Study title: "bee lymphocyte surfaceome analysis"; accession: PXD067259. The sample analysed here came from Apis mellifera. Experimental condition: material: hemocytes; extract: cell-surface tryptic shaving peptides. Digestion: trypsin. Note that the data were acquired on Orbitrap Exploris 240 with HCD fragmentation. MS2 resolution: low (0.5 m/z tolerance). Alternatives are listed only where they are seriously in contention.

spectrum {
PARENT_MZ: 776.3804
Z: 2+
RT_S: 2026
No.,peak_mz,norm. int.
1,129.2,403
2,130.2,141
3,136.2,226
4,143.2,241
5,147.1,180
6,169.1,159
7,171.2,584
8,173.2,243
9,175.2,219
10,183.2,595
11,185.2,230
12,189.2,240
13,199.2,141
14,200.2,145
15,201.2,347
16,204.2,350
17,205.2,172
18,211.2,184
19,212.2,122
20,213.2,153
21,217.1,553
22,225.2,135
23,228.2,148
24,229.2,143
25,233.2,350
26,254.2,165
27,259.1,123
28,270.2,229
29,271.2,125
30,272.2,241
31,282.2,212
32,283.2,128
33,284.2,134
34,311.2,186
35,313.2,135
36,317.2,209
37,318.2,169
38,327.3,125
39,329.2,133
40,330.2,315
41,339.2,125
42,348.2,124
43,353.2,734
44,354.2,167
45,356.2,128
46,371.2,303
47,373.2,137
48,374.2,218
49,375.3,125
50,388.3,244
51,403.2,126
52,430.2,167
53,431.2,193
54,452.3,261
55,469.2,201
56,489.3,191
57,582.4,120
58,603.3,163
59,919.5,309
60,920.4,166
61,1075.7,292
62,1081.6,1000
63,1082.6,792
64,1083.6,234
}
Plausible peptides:
1. TDIFGVGDEETAIGK: almost certain, 99%
Molecular formula: C67H106N16O26
Calculated mass: 1550.7464 Da
Matched intensity: 26%
Bonds covered: 10 of 14
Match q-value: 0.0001
Source protein: Splicing factor 3A subunit 1 (409883, A0A7M7R684)
Organism: Apis mellifera
Precursor neutral mass: 1550.746 Da
Peak annotations:
  217.1 b2
  129.2 y1-H2O
  204.2 y2
  330.2 b3
  919.5 y9
  371.2 y4-NH3
  1075.7 y11
  388.3 y4
  189.2 a2
  374.2 y7++
  317.2 y3
  489.3 y5
  147.1 y1
  920.4 y9 isotope
  199.2 b2-H2O